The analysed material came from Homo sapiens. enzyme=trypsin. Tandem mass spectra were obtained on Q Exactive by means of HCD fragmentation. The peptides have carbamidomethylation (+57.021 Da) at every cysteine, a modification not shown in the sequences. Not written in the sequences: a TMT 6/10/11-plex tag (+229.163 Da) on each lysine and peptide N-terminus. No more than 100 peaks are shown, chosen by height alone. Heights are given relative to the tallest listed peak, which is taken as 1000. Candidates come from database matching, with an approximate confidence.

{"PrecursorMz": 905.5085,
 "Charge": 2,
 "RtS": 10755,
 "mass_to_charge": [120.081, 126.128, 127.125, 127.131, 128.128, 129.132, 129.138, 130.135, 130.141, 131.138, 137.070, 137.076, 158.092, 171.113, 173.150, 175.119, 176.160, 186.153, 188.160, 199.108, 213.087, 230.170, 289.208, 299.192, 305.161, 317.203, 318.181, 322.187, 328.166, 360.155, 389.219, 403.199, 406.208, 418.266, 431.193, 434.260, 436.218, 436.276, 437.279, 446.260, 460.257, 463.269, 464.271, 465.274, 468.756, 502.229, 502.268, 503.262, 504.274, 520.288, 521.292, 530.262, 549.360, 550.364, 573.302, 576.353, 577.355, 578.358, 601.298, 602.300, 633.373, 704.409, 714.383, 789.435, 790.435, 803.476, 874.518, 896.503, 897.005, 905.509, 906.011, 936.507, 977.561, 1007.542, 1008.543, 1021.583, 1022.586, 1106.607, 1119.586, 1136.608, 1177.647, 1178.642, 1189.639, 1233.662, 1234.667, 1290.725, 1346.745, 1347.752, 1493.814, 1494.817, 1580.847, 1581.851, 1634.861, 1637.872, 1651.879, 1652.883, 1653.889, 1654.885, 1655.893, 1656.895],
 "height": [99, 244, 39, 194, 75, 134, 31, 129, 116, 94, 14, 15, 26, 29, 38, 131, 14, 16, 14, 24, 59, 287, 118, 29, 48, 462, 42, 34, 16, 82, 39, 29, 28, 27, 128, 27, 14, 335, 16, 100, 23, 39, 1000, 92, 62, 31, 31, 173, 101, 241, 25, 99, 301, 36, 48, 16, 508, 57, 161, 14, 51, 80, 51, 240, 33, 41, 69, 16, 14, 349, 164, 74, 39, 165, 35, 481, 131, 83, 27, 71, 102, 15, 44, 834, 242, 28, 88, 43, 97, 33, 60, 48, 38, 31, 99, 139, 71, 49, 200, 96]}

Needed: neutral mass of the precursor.
1809.002 Da, obtained as 2 × (m/z − 1.00728).

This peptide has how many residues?
Its length is 14 residues.

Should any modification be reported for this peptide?
Negative.

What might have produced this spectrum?
SFIPDFAVAIPTFR [near certain, 99%]

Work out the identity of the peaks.
175.119 y1 +R
322.187 y2 +F
520.288 y4 +PT
633.373 y5 +I
704.409 y6 +A
803.476 y7 +V
874.518 y8 +A
1021.583 y9 +F
1136.608 y10 +D
1233.662 y11 +P
1346.745 y12 +I
1493.814 y13 +F
317.203 b1 +S
464.271 b2 +F
577.355 b3 +I
789.435 b5 +PD
936.507 b6 +F
1007.542 b7 +A
1106.607 b8 +V
1177.647 b9 +A
1290.725 b10 +I
158.092 y1-NH3
305.161 y2-NH3
406.208 y3-NH3
503.262 y4-NH3
1119.586 y10-NH3
446.260 b2-H2O
289.208 a1
436.276 a2
549.360 a3
896.503 prec-H2O++
905.509 prec++
171.113 internal AV
199.108 internal PT
213.087 internal PD
318.181 internal FAV
360.155 internal PDF
389.219 internal FAVA
431.193 internal PDFA
530.262 internal PDFAV
601.298 internal PDFAVA
120.081 F immonium
230.170 intact tag
126.128 reporter
127.125 reporter
127.131 reporter
128.128 reporter
129.132 reporter
129.138 reporter
130.135 reporter
130.141 reporter
131.138 reporter
437.279 a2 13C
465.274 b2 13C
521.292 y4 13C
550.364 a3 13C
578.358 b3 13C
602.300 internal PDFAVA 13C
790.435 b5 13C
897.005 prec-H2O++ 13C
906.011 prec++ 13C
1008.543 b7 13C
1022.586 y9 13C
1178.642 b9 13C
1234.667 y11 13C
1347.752 y12 13C
1494.817 y13 13C

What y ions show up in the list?
y1, y2, y4, y5, y6, y7, y8, y9, y10, y11, y12 and y13.

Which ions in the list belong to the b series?
b1, b2, b3, b5, b6, b7, b8, b9 and b10.

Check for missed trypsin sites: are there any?
Zero missed sites.